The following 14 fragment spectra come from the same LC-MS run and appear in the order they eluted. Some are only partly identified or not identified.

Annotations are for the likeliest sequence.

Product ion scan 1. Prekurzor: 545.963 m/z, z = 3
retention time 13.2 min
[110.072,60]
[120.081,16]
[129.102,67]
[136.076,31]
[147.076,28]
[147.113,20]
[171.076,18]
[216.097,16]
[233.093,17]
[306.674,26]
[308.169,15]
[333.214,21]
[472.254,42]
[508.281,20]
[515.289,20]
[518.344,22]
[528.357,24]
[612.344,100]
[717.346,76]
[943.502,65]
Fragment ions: 110.072 -> imm H, 216.097 -> b2, 306.674 -> y6^2, 308.169 -> int VAH, 472.254 -> y9^2, 515.289 -> y5, 612.344 -> y6, 943.502 -> y9
Call: NTVVAHAPPHPPVRGS (confidence 90%)

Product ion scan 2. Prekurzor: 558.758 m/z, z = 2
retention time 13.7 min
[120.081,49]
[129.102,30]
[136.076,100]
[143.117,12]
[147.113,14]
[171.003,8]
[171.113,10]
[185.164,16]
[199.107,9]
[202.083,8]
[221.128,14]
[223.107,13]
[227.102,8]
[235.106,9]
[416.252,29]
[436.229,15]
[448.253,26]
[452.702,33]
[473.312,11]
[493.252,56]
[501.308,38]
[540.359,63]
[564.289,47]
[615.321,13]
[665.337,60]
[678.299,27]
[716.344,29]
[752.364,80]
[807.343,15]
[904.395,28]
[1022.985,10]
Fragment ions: 120.081 -> imm F, 136.076 -> imm Y, 202.083 -> b3, 436.229 -> y4, 493.252 -> y5, 564.289 -> y6, 665.337 -> y7, 752.364 -> y8
Call: GGSYSTAGFGGR (confidence 99%)

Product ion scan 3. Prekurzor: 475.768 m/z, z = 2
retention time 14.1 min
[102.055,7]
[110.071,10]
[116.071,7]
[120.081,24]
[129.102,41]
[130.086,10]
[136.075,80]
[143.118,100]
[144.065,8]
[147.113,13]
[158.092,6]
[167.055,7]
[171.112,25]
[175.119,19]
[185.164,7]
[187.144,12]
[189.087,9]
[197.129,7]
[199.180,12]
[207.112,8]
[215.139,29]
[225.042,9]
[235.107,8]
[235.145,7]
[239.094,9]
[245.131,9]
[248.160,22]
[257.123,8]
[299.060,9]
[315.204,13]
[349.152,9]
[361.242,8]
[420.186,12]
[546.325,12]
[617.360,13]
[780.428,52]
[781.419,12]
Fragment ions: 129.102 -> y1-H2O, 130.086 -> y1-NH3, 136.075 -> imm Y, 143.118 -> a2, 147.113 -> y1, 171.112 -> b2, 187.144 -> int LT-CO, 197.129 -> int LT-H2O, 207.112 -> int YA-CO, 215.139 -> int LT, 235.107 -> int YA, 248.160 -> y2, 257.123 -> int ANA, 349.152 -> int YAN, 361.242 -> y3, 420.186 -> int YANA, 546.325 -> y5, 617.360 -> y6, 780.428 -> y7
Call: AVYANALTK (confidence 99%)

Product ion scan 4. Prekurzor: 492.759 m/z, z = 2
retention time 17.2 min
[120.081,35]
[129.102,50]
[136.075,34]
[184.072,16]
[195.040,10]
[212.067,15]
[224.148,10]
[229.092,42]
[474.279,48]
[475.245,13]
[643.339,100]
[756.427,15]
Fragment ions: 212.067 -> b2-NH3, 229.092 -> b2, 643.339 -> y5, 756.427 -> y6
Call: NNLPRLEE (confidence 80%)

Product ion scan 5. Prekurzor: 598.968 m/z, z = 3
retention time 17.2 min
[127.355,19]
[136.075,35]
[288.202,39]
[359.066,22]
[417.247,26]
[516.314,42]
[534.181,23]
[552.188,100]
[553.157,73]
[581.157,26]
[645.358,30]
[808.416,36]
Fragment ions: 136.075 -> imm Y, 288.202 -> y2, 417.247 -> y3, 516.314 -> y4, 645.358 -> y5, 808.416 -> y6
Call: IEKNSETGQYEVEIR (confidence 90%)

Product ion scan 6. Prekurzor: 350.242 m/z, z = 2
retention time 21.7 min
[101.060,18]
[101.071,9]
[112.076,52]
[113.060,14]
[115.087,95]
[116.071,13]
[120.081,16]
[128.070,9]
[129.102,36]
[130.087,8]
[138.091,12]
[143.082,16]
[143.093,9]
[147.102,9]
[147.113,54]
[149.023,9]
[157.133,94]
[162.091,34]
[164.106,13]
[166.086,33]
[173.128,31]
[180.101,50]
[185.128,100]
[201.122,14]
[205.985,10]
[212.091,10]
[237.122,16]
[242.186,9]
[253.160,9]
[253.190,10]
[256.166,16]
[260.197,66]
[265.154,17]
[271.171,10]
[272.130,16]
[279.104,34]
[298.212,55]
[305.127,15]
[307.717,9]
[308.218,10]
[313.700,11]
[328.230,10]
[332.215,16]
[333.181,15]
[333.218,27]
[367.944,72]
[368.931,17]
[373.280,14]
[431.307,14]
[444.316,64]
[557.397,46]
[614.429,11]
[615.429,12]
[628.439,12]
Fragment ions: 115.087 -> a2, 129.102 -> y1-H2O, 130.087 -> y1-NH3, 143.082 -> b2, 147.113 -> y1, 242.186 -> y2-H2O, 256.166 -> b3, 260.197 -> y2, 298.212 -> int IAL, 373.280 -> y3, 444.316 -> y4, 557.397 -> y5, 628.439 -> y6
Call: AAIALLK (confidence 95%)

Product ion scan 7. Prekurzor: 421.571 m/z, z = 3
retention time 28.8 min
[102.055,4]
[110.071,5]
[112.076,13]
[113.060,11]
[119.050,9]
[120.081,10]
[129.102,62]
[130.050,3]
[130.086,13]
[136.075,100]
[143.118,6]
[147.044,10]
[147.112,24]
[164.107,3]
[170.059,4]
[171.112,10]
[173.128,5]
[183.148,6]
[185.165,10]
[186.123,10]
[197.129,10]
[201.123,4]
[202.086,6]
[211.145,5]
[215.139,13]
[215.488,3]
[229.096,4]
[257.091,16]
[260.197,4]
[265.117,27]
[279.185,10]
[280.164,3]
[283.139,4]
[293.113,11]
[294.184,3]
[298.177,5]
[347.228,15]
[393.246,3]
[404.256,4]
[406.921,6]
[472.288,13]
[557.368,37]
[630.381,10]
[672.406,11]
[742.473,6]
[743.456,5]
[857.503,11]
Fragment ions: 102.055 -> imm E, 129.102 -> y1-H2O, 130.086 -> y1-NH3, 136.075 -> imm Y, 147.112 -> y1, 173.128 -> int IS-CO, 183.148 -> int PI-CO, 186.123 -> int GK, 201.123 -> int IS, 211.145 -> int PI, 260.197 -> y2, 265.117 -> a2, 279.185 -> y5^2, 280.164 -> int PIS-H2O, 293.113 -> b2, 298.177 -> int PIS, 347.228 -> y3, 557.368 -> y5, 742.473 -> y7, 857.503 -> y8
Call: YELDGKPISLK (confidence 99%)

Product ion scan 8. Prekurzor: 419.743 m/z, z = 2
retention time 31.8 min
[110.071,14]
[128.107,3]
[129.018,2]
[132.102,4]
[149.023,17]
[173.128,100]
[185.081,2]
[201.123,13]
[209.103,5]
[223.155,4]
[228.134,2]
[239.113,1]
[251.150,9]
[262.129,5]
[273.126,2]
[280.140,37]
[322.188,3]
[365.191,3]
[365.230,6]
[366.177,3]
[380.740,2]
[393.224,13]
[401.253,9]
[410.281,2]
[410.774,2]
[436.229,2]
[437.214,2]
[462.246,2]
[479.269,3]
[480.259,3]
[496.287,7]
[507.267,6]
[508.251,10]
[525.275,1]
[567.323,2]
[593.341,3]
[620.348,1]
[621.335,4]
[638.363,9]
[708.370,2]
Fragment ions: 110.071 -> imm H, 132.102 -> y1, 173.128 -> a2, 201.123 -> b2, 209.103 -> int AH, 223.155 -> int HL-CO, 228.134 -> y2-H2O, 251.150 -> int HL, 280.140 -> int AAH, 322.188 -> int AHL, 365.191 -> int HLN, 393.224 -> int LAAH, 436.229 -> int AHLN, 462.246 -> b5-H2O, 480.259 -> b5, 496.287 -> y4, 567.323 -> y5, 593.341 -> b6, 621.335 -> y6-NH3, 638.363 -> y6
Call: SLAAHLNL (confidence 99%)

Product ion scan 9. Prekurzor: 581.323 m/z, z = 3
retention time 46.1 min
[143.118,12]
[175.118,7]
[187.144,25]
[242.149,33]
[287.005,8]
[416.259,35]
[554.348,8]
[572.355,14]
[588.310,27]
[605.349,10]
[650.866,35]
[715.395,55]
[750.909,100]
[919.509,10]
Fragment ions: 175.118 -> y1, 242.149 -> b3, 416.259 -> y4, 588.310 -> y6, 650.866 -> y13^2, 715.395 -> y14^2, 750.909 -> y15^2
Call: AGLAETGRVLSVGDGIAR (confidence 90%)

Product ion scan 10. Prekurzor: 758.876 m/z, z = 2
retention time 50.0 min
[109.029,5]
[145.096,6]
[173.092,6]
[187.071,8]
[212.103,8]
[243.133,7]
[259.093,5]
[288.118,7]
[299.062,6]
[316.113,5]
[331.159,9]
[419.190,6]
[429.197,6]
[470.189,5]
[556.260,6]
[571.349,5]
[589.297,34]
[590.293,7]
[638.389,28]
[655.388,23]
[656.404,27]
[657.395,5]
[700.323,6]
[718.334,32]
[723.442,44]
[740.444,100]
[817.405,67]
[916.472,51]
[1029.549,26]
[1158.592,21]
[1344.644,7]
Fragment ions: 145.096 -> a2, 173.092 -> b2, 187.071 -> int GE, 212.103 -> b3-H2O, 243.133 -> int EL, 259.093 -> int EE, 288.118 -> int TGE, 316.113 -> int GEE, 419.190 -> y3, 429.197 -> int GEEL, 470.189 -> b5-H2O, 589.297 -> y5, 700.323 -> y6-H2O, 718.334 -> y6, 817.405 -> y7, 916.472 -> y8, 1029.549 -> y9, 1158.592 -> y10, 1344.644 -> y12
Call: ATGEELVVEGLRED (confidence 99%)

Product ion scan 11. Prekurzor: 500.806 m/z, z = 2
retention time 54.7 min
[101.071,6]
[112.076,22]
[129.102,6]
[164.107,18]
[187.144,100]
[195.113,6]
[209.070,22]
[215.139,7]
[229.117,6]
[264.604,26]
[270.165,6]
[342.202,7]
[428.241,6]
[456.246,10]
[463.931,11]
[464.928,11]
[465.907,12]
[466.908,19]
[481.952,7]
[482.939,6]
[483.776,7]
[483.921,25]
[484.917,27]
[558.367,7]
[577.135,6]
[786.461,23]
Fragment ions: 129.102 -> y1-H2O, 187.144 -> a2, 215.139 -> b2, 342.202 -> int IDL, 456.246 -> int DLLN, 558.367 -> y5, 786.461 -> y7
Call: TIDLLNIAK (confidence 35%)

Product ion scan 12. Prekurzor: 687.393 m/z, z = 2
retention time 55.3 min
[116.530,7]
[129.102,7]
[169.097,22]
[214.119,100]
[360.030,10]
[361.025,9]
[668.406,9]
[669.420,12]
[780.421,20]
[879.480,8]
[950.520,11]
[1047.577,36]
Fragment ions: 129.102 -> y1-H2O, 169.097 -> int PA, 214.119 -> b2, 780.421 -> y7, 879.480 -> y8, 950.520 -> y9, 1047.577 -> y10
Call: VNLPAVYANALTK (confidence 90%)

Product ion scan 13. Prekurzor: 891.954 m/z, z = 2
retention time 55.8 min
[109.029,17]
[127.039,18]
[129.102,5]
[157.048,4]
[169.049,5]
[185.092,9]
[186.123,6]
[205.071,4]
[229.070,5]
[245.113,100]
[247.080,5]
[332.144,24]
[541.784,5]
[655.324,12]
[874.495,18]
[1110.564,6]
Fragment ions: 185.092 -> int SP, 186.123 -> int GK, 245.113 -> y2, 332.144 -> y3, 655.324 -> y6-H2O, 1110.564 -> b11
Call: GNVGKPWGSNIIEVSPE (confidence 60%)

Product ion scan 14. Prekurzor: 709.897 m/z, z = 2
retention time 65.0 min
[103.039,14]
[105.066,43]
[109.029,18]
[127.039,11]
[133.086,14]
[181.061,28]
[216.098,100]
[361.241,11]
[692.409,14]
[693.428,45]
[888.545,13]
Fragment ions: 216.098 -> b2, 361.241 -> y3, 888.545 -> y8
Call: SQLDSPLFAVTLK (confidence 75%)

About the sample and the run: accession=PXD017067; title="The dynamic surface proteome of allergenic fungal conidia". The digest was prepared with trypsin. Instrument used: Q Exactive.